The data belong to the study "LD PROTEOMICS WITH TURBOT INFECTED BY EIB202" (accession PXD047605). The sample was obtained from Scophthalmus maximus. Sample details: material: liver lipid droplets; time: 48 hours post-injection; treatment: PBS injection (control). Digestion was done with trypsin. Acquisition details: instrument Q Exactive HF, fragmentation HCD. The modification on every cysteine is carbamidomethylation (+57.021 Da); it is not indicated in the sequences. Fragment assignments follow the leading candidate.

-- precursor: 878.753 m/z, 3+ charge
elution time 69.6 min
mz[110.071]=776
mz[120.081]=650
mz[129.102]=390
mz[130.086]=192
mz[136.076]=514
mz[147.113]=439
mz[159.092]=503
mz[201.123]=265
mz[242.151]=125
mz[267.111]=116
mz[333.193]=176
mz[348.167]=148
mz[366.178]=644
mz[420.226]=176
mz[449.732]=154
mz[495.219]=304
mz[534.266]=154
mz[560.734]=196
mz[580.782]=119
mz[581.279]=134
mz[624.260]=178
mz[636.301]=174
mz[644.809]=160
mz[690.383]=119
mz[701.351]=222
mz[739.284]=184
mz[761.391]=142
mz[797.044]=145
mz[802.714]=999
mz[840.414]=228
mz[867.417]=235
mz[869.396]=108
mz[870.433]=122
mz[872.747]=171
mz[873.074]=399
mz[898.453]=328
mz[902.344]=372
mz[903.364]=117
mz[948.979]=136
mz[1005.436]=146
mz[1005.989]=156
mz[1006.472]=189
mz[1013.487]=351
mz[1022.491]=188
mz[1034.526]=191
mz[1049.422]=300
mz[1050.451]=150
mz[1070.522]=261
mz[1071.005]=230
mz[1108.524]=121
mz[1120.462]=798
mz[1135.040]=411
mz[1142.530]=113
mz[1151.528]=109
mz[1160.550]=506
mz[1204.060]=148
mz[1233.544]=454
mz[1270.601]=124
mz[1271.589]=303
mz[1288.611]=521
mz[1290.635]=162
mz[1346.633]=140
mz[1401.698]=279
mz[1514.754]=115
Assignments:
y(1)+ 147.113
y(2)+ 333.193
y(3)+ 420.226
y(4)+ 534.266
y(6)+ 761.391
y(7)+ 898.453
y(7)++ 449.732
y(8)+ 1013.487
y(9)+ 1160.550
y(9)++ 580.782
y(10)+ 1288.611
y(10)++ 644.809
y(11)+ 1401.698
y(11)++ 701.351
y(16)++ 1005.989
y(17)++ 1070.522
y(18)++ 1135.040
y(19)+++ 802.714
b(3)+ 366.178
b(4)+ 495.219
b(5)+ 624.260
b(6)+ 739.284
b(7)+ 902.344
b(8)+ 1049.422
b(9)+ 1120.462
b(9)++ 560.734
b(10)+ 1233.544
b(11)+ 1346.633
b(19)++ 1151.528
y(1)-H2O+ 129.102
y(1)-NH3+ 130.086
y(9)-H2O+ 1142.530
y(10)-H2O+ 1270.601
y(10)-NH3+ 1271.589
y(10)-NH3++ 636.301
b(3)-H2O+ 348.167
a(2)+ 201.123
p-H2O+++ 872.747
p-NH3+++ 873.074
internal IQ 242.151
internal HE 267.111
immonium H 110.071
immonium F 120.081
immonium Y 136.076
immonium W 159.092
y(9)++ 13C 581.279
Best hit: DLHEEDYFALIQFDHNINSWK - high
Mods: none; Formula: C121H168N30O37; Calculated mass: 2633.2187 Da; Matched intensity: 83%; Bonds covered: 18 of 20; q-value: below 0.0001; Stretches of unproven order: D1-L2, N16-I17